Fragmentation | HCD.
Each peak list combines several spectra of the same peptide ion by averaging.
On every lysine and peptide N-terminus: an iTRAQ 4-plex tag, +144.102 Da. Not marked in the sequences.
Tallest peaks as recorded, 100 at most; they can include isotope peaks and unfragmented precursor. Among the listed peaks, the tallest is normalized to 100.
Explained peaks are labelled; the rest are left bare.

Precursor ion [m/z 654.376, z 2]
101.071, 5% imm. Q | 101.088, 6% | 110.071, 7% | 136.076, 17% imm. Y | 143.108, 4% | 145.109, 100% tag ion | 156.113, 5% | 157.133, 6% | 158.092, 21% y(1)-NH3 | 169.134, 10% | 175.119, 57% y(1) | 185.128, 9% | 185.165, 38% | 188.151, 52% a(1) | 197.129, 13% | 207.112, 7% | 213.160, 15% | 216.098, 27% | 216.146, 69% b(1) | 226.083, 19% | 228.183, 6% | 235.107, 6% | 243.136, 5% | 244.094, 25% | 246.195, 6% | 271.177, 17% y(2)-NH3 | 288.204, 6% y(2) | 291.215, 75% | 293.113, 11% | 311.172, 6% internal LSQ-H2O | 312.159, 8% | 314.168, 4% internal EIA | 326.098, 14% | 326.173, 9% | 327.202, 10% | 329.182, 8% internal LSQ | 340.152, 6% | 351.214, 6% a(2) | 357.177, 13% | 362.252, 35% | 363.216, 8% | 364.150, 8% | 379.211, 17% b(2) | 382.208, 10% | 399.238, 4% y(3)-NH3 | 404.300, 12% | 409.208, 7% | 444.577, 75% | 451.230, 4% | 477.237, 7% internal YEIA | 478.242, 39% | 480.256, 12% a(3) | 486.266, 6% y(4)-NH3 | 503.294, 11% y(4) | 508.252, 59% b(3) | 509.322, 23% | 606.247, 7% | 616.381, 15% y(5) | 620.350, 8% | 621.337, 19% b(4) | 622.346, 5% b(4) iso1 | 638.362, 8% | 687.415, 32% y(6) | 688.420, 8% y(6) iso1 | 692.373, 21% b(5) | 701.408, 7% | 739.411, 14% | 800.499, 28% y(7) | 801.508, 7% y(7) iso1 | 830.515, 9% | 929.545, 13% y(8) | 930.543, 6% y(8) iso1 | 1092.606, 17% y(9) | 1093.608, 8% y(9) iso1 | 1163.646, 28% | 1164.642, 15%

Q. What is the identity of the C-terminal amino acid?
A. Arginine, R.

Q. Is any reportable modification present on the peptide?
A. No modifications to list.

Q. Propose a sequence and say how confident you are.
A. AYEIALSQIR (0.99)

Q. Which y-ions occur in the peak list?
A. y1, y2, y4, y5, y6, y7, y8 and y9.

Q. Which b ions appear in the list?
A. b1, b2, b3, b4 and b5.

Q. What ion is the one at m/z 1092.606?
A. m/z: 1092.606 | Ion: y(9) | Description: the last 9 residues (YEIALSQIR), charge 1+